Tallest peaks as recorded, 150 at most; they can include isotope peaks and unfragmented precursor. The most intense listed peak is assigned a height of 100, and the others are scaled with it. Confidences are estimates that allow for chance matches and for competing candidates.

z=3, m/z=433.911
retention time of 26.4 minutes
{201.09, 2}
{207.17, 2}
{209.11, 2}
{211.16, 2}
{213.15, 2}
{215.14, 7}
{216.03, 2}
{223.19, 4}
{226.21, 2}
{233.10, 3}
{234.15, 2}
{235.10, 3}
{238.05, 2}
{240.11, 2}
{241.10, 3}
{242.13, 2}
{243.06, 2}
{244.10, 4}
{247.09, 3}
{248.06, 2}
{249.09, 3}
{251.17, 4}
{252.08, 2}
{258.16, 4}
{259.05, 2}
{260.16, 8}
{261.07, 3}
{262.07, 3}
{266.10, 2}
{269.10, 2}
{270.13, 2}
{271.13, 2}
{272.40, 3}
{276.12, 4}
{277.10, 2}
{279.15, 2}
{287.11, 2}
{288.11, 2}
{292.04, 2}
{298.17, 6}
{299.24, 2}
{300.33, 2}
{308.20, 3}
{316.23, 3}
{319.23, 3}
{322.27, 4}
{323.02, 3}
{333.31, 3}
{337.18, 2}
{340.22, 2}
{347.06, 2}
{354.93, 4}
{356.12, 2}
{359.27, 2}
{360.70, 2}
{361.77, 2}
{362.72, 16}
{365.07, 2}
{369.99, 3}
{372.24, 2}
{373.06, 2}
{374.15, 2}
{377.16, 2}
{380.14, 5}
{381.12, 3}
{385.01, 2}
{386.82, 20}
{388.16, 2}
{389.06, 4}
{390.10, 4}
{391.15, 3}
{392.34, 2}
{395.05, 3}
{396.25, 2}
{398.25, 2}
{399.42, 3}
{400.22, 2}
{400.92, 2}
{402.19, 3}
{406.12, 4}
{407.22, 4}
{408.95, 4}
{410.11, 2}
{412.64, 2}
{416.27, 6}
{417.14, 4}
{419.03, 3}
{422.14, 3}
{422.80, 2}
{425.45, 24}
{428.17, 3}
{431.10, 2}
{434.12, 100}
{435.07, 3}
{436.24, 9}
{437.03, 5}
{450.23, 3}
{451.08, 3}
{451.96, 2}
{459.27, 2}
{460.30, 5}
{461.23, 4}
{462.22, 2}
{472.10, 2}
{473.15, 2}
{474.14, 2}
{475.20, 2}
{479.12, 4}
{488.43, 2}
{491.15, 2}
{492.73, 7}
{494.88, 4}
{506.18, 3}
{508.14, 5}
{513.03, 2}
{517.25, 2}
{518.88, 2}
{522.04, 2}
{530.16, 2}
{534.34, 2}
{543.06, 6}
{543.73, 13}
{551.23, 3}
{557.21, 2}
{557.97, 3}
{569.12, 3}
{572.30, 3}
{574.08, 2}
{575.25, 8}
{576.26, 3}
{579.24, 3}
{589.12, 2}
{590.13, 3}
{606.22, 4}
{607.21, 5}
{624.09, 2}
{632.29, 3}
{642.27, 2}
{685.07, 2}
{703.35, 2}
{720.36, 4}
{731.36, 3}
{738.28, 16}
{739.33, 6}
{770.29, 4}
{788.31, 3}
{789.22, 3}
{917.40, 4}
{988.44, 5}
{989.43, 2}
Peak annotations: 276.12 y2 +EK, 389.06 y3 +I, 517.25 y4 +K, 632.29 y5 +D, 731.36 y6 +V, 788.31 y7 +G, 917.40 y8 +E, 459.27 y8(2+), 988.44 y9 +A, 494.88 y9(2+), 543.73 y10(2+) +P, 362.72 y10(3+), 215.14 b2 +LT, 365.07 b4-H2O, 989.43 y9 isotope
Sequence: LTPAEGVDKIEK [0.90]
Molecular formula: C57H98N14O20
Calculated monoisotopic mass: 1298.7082 Da
Bond coverage: 9 of 11
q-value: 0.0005
Protein: Putative hydrolase YtaP (ytaP, O34973)
Position in protein: 246-257
Precursor neutral mass: 1298.711 Da
Residues the ladder does not order: L1-T2, E11-K12

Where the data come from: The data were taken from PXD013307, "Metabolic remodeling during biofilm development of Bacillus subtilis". Sample source (organism): Bacillus subtilis subsp. subtilis NCIB 3610 = ATCC 6051 = DSM 10. The sample: strain: NCIB 3610; material: pellicle biofilm cells; time: 28 h. For digestion, trypsin was used. Ions fragmented via HCD. Fragment masses are of low resolution, good to about 0.5 m/z.